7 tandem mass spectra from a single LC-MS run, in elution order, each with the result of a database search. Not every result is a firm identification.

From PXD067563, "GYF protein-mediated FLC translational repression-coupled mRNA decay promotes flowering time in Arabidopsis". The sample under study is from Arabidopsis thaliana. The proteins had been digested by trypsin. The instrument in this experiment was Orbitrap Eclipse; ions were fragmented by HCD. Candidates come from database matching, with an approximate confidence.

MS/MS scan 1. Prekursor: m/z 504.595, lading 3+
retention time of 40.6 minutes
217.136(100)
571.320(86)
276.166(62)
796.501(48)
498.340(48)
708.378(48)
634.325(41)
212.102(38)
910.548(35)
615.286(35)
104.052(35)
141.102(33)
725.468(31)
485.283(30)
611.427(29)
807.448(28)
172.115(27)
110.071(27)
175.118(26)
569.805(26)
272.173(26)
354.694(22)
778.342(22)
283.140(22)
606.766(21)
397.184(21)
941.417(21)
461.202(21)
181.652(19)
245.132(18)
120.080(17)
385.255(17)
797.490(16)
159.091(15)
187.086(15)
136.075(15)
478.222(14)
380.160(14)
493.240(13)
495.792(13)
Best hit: MLESMIVHPTPTR
Reliability: 99%
Elemental formula: C65H110N18O19S2; Neutral mass: 1510.763 Da; Cleavage: one end was not made by the enzyme
Marked peaks: 217.136 a2, 571.320 y5, 276.166 y2, 708.378 y6, 634.325 y11++, 104.052 imm(M), 807.448 y7, 110.071 imm(H), 175.118 y1, 569.805 y10++, 354.694 y6++, 461.202 b4, 245.132 b2

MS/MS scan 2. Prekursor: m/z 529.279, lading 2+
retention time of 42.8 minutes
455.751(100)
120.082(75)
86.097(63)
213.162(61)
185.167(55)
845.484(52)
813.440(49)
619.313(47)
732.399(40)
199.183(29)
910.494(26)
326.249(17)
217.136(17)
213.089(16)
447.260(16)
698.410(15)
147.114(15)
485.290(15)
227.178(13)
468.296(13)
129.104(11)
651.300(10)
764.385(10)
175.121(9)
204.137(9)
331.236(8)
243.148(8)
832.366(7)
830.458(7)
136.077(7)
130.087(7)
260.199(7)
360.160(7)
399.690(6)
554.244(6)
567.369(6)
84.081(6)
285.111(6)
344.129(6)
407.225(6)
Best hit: FPDMVHALK
Reliability: 99%
Elemental formula: C49H76N12O12S; Neutral mass: 1056.543 Da
Marked peaks: 455.751 y8++, 120.082 imm(F), 86.097 imm(L/I), 813.440 y7, 910.494 y8, 217.136 a2, 213.089 internal PD, 698.410 y6, 147.114 y1, 468.296 y4, 129.104 y1-H2O, 651.300 internal PDMVHA, 331.236 y3, 130.087 y1-NH3, 260.199 y2, 360.160 b3, 399.690 b7++, 567.369 y5, 84.081 imm(K-NH3), 344.129 internal PDM, 407.225 y7++

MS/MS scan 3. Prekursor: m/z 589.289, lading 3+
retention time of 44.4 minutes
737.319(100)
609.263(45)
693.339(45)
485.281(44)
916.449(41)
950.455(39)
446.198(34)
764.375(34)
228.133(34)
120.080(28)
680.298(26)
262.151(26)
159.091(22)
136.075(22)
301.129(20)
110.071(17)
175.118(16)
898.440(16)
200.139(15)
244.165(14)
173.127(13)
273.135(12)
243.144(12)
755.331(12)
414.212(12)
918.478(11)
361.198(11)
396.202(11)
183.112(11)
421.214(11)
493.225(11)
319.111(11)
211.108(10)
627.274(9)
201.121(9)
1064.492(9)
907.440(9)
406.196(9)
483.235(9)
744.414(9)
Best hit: not identified
Neutral mass: 1764.845 Da

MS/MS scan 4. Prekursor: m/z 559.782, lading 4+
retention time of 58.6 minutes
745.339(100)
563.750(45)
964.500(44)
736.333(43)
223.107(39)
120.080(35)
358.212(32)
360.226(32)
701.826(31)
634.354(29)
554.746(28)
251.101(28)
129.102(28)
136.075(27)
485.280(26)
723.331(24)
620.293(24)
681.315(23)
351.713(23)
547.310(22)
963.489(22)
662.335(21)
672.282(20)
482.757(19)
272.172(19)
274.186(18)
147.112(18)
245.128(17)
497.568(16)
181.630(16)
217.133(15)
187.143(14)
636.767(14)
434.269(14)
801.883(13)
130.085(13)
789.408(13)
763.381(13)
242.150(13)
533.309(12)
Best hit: KKFETLSYLPDLTDSELAK and a calcium ion in place of two protons (+37.947 Da), position not fixed by the fragments
Reliability: 90%
Neutral mass: 2235.099 Da
Marked peaks: 745.339 y13++, 563.750 y10++, 736.333 y13-H2O++, 223.107 internal SY-CO, 120.080 imm(F), 701.826 y12++, 634.354 b5, 554.746 y10-H2O++, 251.101 internal SY, 129.102 b2++, 136.075 imm(Y), 620.293 y11++, 547.310 y5, 662.335 y6, 147.112 y1, 801.883 y14++, 130.085 y1-NH3, 763.381 y7, 533.309 b4

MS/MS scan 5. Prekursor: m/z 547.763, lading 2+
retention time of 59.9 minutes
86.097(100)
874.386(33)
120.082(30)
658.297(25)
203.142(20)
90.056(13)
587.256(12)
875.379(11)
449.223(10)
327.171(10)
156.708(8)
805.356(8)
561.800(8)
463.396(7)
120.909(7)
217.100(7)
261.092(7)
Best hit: APGTAMEFSLA
Reliability: 99%
Elemental formula: C48H75N11O16S; Neutral mass: 1093.511 Da; Cleavage: one end was not made by the enzyme
Marked peaks: 86.097 imm(L/I), 874.386 b9-H2O, 120.082 imm(F), 658.297 b7, 203.142 y2, 90.056 y1, 587.256 internal PGTAME, 327.171 b4, 805.356 b8, 261.092 internal ME

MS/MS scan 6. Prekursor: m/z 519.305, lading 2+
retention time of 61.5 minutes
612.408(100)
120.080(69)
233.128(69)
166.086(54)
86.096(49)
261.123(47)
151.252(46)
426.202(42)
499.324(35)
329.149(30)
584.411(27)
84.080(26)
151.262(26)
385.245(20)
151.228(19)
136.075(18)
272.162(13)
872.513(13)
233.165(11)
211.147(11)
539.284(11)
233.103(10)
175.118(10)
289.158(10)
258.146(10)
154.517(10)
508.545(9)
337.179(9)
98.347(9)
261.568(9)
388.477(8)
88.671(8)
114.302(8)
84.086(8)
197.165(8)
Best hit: KVTAVIPYF
Reliability: 98%
Elemental formula: C52H80N10O12; Neutral mass: 1036.595 Da; Cleavage: one end was not made by the enzyme
Marked peaks: 612.408 b6, 120.080 imm(F), 233.128 internal PY-CO, 166.086 y1, 86.096 imm(L/I), 261.123 internal PY, 426.202 y3, 499.324 b5, 329.149 y2, 584.411 a6, 84.080 imm(K-NH3), 385.245 internal TAVI, 136.075 imm(Y), 272.162 internal VTA, 539.284 y4

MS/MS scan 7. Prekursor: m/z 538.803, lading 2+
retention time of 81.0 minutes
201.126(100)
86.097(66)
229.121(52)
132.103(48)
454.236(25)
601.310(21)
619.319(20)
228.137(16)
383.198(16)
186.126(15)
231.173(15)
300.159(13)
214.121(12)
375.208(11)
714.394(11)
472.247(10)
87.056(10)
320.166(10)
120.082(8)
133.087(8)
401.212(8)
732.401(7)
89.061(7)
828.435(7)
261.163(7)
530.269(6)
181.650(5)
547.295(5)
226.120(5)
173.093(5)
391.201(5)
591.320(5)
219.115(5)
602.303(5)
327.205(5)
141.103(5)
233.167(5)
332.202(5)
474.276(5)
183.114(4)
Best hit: DLATAFLNVL
Reliability: 99%
Elemental formula: C50H81N11O15; Neutral mass: 1075.591 Da; Cleavage: one end was not made by the enzyme
Marked peaks: 201.126 a2, 86.097 imm(L/I), 229.121 b2, 132.103 y1, 454.236 b5-H2O, 601.310 b6-H2O, 619.319 b6, 228.137 internal LN, 383.198 b4-H2O, 186.126 internal NV-CO, 231.173 y2, 300.159 b3, 214.121 internal NV, 375.208 internal FLN, 714.394 b7-H2O, 472.247 b5, 87.056 imm(N), 320.166 internal TAF, 120.082 imm(F), 401.212 b4, 732.401 b7, 828.435 b8-H2O, 261.163 internal FL, 173.093 internal AT, 391.201 internal ATAF, 591.320 a6, 219.115 internal AF, 327.205 y3-H2O, 233.167 internal FL-CO, 332.202 internal AFL, 474.276 internal FLNV